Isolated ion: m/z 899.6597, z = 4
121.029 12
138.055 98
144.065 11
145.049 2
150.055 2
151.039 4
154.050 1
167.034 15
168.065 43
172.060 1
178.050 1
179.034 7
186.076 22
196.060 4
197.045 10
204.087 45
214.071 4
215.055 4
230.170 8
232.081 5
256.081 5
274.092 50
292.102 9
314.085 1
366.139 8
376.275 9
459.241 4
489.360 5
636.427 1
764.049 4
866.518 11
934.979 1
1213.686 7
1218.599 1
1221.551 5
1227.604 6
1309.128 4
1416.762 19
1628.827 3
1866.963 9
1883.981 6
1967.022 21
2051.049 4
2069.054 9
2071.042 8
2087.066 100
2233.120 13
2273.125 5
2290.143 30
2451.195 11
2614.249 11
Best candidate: (tmt)-NDRNSSDETFLK(tmt) carrying about 1712 Da of N-glycan of unsettled composition, probability 0.90
Measured neutral mass: 3594.610 Da
Interpreted peaks: [(2087.066, "Y1"), (138.055, "oxonium HexNAc fragment"), (204.087, "oxonium HexNAc"), (168.065, "oxonium HexNAc-2H2O"), (2290.143, "Y2"), (186.076, "oxonium HexNAc-H2O"), (2233.120, "Y1+Fuc"), (144.065, "oxonium HexNAc fragment"), (866.518, "y5"), (2614.249, "Y4"), (376.275, "y1"), (366.139, "oxonium HexHexNAc"), (230.170, "whole tag"), (1883.981, "Y0"), (489.360, "y2"), (459.241, "b2"), (764.049, "Y2^3"), (636.427, "y3"), (1218.599, "Y2+Fuc^2")]

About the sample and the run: This sample is of Homo sapiens origin. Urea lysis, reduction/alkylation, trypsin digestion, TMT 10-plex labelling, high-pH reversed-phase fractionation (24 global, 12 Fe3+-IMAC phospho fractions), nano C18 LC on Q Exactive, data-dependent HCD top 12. Conditions of this sample: strain: hiPSC-derived retinal pigment epithelium (from IMR-90 fibroblast iPSCs); material: cells. The sample was digested using trypsin. Instrument used: Q Exactive. The peak lists were processed by MaxQuant, which moves fragments of known charge to their 1+ m/z.